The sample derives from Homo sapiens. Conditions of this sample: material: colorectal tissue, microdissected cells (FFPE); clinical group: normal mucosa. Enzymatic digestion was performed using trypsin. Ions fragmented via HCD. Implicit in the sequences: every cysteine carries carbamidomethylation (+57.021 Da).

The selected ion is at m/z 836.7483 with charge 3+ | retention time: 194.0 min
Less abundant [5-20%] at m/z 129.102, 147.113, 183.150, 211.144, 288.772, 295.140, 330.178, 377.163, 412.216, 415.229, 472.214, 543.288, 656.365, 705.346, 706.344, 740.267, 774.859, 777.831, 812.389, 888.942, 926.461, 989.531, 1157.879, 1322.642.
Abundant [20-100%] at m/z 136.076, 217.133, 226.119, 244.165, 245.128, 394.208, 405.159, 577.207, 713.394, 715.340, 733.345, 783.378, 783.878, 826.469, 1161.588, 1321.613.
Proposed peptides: {"ASYPQSVPIPFCGDYIGLQGNPK": "99%"}
Chemical formula: C114H170N28O34S
Calculated mass: 2507.2155 Da
Precursor mass error: +3.0 ppm
Share of listed intensity explained: 87%
Bond coverage: 12 of 22
Observed mass: 2507.223 Da
Residues whose order the peaks leave open: A1-V7, P8-I9, P10-F11, G13-D14, G20-N21
Ion assignments: 713.39 is y(7); 783.88 is y(14)^2 iso1; 783.38 is y(14)^2; 136.08 is immonium Y; 577.21 is internal-PFCGD; 217.13 is internal-PF-CO; 715.34 is b(7)-H2O; 226.12 is internal-PQ; 826.47 is y(8); 244.17 is y(2); 245.13 is internal-PF; 405.16 is internal-PFC; 1161.59 is y(11); 733.35 is b(7); 1321.61 is y(12); 656.37 is y(6); 989.53 is y(9); 415.23 is y(4); 147.11 is y(1); 211.14 is internal-PI; 129.10 is y(1)-H2O; 183.15 is internal-PI-CO; 740.27 is internal-PFCGDY; 412.22 is internal-PQSV; 774.86 is y(14)-NH3^2; 543.29 is y(5); 812.39 is b(8)-H2O; 926.46 is b(9)-NH3